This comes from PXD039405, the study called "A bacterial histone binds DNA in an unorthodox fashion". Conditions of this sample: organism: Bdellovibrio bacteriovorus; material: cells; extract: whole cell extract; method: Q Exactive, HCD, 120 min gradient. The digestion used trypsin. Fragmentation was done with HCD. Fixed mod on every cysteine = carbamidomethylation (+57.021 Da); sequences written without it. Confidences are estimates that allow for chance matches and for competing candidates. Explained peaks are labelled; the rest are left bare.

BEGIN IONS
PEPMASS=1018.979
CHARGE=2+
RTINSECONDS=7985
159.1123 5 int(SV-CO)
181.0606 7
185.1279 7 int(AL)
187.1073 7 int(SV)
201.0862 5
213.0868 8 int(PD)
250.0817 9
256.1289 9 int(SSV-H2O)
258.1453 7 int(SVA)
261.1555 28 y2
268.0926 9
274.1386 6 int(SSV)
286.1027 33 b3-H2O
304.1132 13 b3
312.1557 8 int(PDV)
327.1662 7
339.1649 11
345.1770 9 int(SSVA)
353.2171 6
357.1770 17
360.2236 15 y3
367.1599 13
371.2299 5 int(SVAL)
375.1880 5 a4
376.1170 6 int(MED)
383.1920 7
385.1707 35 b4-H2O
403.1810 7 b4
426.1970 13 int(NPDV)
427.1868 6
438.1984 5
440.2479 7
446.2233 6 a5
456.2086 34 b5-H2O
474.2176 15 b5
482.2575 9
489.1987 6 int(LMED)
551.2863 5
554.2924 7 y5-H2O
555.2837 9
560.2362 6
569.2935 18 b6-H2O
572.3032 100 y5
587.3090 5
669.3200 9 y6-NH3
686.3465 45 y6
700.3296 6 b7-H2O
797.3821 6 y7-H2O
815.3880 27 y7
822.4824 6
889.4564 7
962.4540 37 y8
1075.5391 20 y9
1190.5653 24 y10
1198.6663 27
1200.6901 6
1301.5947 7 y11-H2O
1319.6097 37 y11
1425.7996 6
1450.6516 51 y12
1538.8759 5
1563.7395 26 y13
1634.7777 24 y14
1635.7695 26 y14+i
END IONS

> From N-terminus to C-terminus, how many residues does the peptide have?
Its length is 18 residues.

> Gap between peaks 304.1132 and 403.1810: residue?
A gap of 99.0678 fits valine (V), residue mass 99.0684.

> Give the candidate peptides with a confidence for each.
{"ESSVALMEDLFENPDVNK": "99%"}
Likely also present: QGTLVLNIPVIGTDNEILK/2 at m/z 1019.08, with y8 889.4564, y11 1198.6663, y13 1425.7996, y14 1538.8759